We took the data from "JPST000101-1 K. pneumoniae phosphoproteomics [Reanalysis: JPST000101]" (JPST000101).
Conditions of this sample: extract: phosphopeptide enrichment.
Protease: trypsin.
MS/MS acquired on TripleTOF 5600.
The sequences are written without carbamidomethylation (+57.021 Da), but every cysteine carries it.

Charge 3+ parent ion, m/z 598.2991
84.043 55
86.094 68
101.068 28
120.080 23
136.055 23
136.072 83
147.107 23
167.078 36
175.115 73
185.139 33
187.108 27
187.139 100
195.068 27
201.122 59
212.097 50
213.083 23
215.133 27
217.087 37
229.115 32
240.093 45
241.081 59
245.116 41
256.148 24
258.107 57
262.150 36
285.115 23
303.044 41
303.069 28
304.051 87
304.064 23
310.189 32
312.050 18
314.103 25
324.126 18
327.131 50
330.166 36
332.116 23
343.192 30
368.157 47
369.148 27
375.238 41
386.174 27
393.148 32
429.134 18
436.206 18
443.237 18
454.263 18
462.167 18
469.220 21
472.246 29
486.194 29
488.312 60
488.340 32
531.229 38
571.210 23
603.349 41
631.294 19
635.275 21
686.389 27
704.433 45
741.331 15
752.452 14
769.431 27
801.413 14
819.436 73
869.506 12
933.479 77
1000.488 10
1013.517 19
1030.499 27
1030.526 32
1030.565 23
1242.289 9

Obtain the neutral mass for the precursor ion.
With 1.00728 as the proton mass, (m/z − 1.00728) × 3 = 1791.875 Da.

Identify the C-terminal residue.
It is arginine (R).

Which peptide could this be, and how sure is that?
TLQEQYPNDTDLLSR
Confidence: confident

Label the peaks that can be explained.
y2 = 262.150; y3 = 375.238; y4 = 488.312; y5 = 603.349; y7 = 819.436; y8 = 933.479; y9 = 1030.526; b3 = 343.192; b4 = 472.246; y6-H2O = 686.389; y7-H2O = 801.413; y9-NH3 = 1013.517; int PND = 327.131; int TDL = 330.166; imm. L/I = 86.094

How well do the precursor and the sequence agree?
Calculated m/z 598.2952 implies an error of +6.4 ppm.